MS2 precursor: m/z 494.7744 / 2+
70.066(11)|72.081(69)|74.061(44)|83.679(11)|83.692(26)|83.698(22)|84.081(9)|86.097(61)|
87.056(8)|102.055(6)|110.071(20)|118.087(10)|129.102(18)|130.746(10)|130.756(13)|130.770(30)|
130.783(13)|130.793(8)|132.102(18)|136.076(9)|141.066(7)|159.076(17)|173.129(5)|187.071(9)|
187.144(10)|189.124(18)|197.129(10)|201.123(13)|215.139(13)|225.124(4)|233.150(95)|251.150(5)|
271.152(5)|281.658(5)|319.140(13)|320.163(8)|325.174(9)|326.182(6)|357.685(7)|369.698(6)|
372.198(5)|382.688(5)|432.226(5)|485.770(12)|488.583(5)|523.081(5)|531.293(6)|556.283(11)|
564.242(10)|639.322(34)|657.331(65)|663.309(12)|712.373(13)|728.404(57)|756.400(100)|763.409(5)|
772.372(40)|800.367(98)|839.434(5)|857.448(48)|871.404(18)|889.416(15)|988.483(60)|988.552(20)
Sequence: NRTPSTVTL [near certain]
Modified residues: none | Chemical formula: C41H73N13O15 | Error: -0.7 ppm | Matched intensity: 52% | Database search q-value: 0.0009 | Residues the ladder does not order: N1-R2, P4-S5
Annotated peaks: 756.400 is b7 | 233.150 is y2 | 72.081 is imm. V | 657.331 is b6 | 86.097 is imm. L/I | 728.404 is a7 | 857.448 is b8 | 74.061 is imm. T | 639.322 is b6-H2O | 132.102 is y1 | 215.139 is y2-H2O | 201.123 is int TV | 485.770 is p-H2O^2 | 556.283 is b5 | 70.066 is imm. P | 320.163 is b6-H2O^2 | 87.056 is a1 | 369.698 is b7-H2O^2 | 271.152 is b2 | 372.198 is b3 | 839.434 is b8-H2O | 173.129 is int TV-CO

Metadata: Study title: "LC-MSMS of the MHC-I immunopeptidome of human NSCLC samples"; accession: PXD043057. Sample from Homo sapiens. The peptides under study were measured in the absence of a protease digestion step. Instrument used: orbitrap.